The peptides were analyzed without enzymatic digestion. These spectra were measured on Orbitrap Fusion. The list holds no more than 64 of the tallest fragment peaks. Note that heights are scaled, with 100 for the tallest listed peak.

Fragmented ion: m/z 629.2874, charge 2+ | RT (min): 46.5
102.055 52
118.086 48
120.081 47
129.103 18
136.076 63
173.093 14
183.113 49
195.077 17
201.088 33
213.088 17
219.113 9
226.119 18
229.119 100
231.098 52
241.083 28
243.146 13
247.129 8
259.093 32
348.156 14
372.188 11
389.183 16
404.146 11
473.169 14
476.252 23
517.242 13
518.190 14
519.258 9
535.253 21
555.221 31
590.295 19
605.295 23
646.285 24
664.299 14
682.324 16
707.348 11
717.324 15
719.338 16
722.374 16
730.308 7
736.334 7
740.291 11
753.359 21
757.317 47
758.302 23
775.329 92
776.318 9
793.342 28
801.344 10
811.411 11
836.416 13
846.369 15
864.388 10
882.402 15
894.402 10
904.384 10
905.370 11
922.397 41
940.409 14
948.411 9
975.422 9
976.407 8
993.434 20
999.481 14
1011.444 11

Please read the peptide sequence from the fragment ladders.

Precursor m/z 629.2874 at 2+ works out to 1256.560 Da neutral mass.

y series read C-terminus first; origin at water plus a proton (19.018):
y1 118.086: +99.068 = V
y2 247.129: +129.043 = E
y(n) 722.374: +475.245 = a stretch of undetermined residues
y(n) 836.416: +114.042 = N
y(n) 999.481: +163.065 = Y
From the final y ion to the whole peptide (MH+): 258.09 = a mass that would fit E + E

b fragments, read from the N-terminus, starting with one proton (1.007):
b2 259.093: +258.086 = a mass that would fit E + E
b(n) 664.299: +405.206 = a stretch of undetermined residues
b(n) 793.342: +129.043 = E
b(n) 940.409: +147.067 = F
b(n) 1011.444: +71.035 = A
From the end of the b ladder to the whole peptide (MH+, less water): 228.11 = tentatively D + L/I, or E + V, or M + P, order unknown

Joining the ladders at b 664.299 and y 722.374: 128.10 = K

Reading, N- to C-terminus: [gap 258.086]YNKEFAEV (unresolved stretches are given as masses).

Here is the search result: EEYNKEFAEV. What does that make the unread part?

The gap of 258.086 is EE, calculated 258.085.
Whole peptide: calculated 1256.556 Da, measured 1256.560.

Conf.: high, 99%
Peak identities:
| m/z | ion |
|---|---|
| 102.055 | a1 |
| 118.086 | y1 |
| 120.081 | imm F |
| 136.076 | imm Y |
| 173.093 | internal AE-28 |
| 201.088 | internal AE |
| 219.113 | internal FA |
| 229.119 | y2-18 |
| 231.098 | a2 |
| 241.083 | b2-18 |
| 243.146 | internal NK |
| 247.129 | y2 |
| 259.093 | b2 |
| 348.156 | internal EFA |
| 372.188 | internal NKE |
| 404.146 | b3-18 |
| 476.252 | internal KEFA |
| 518.190 | b4-18 |
| 519.258 | internal NKEF |
| 535.253 | internal EYNK |
| 646.285 | b5-18 |
| 664.299 | b5 |
| 722.374 | y6 |
| 775.329 | b6-18 |
| 776.318 | b6-17 |
| 793.342 | b6 |
| 836.416 | y7 |
| 922.397 | b7-18 |
| 940.409 | b7 |
| 993.434 | b8-18 |
| 999.481 | y8 |
| 1011.444 | b8 |